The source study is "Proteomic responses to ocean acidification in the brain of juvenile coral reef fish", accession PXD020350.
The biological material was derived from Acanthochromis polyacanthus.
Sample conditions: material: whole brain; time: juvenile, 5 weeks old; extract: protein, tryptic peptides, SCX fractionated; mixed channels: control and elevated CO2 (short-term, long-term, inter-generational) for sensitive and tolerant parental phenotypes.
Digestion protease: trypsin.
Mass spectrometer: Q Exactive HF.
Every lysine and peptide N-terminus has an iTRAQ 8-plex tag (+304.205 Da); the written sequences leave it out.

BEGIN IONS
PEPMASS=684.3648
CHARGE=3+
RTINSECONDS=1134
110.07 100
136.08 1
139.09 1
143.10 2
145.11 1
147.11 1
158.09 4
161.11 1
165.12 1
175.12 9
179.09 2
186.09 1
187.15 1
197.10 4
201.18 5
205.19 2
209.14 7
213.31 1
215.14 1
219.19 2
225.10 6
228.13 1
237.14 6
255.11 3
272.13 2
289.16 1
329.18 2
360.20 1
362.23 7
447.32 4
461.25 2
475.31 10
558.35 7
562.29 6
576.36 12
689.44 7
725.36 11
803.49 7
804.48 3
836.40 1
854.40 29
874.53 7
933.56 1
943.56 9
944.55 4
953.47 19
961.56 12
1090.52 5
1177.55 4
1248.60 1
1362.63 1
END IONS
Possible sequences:
  GITINASHVEYTTANR, 99%
Mods: only the fixed ones; Theoretical neutral mass: 2050.0750 Da; Precursor error: -1.2 ppm; Share of listed intensity explained: 92%; Cleavages seen: 15 of 15; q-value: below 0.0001; Protein match: Elongation factor Tu (A0A3Q1FWW2); Location: 100-115; Taxon: Acanthochromis polyacanthus; Neutral mass: 2050.073 Da
Annotated peaks:
- y1, 175.12
- y2, 289.16
- y3, 360.20
- y4, 461.25
- y5, 562.29
- y6, 725.36
- y7, 854.40
- y8, 953.47
- y9, 1090.52
- y10, 1177.55
- y11, 1248.60
- y12, 1362.63
- b1, 362.23
- b2, 475.31
- b3, 576.36
- b4, 689.44
- b5, 803.49
- b6, 874.53
- b7, 961.56
- y1-NH3, 158.09
- y2-NH3, 272.13
- y7-H2O, 836.40
- b3-H2O, 558.35
- b7-H2O, 943.56
- b7-NH3, 944.55
- a2, 447.32
- internal-NA, 186.09
- internal-IT-CO, 187.15
- internal-SH-CO, 197.10
- internal-HV-CO, 209.14
- internal-IT, 215.14
- internal-SH, 225.10
- internal-IN, 228.13
- internal-HV, 237.14
- internal-TIN, 329.18
- imm(H), 110.07
- imm(Y), 136.08